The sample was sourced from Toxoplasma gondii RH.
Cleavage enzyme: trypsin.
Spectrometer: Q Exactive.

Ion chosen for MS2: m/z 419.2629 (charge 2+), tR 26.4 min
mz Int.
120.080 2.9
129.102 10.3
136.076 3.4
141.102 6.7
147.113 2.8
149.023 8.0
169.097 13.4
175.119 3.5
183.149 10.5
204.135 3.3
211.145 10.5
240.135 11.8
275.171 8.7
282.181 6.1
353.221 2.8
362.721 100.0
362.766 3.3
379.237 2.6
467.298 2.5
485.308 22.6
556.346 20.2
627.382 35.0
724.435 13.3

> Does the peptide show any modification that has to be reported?
Negative.

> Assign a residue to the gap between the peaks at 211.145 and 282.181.
A difference of 71.036 is observed; it matches alanine (A), residue mass 71.037.

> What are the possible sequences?
LPAAPLAGK [confident, 99%]

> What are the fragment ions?
y_1-H2O+ (129.102) | PA-CO internal (141.102) | y_1+ (147.113) | PA internal (169.097) | a_2+ (183.149) | y_2+ (204.135) | b_2+ (211.145) | PAA internal (240.135) | y_3+ (275.171) | b_3+ (282.181) | b_4+ (353.221) | y_8++ (362.721) | y_5+ (485.308) | y_6+ (556.346) | y_7+ (627.382) | y_8+ (724.435)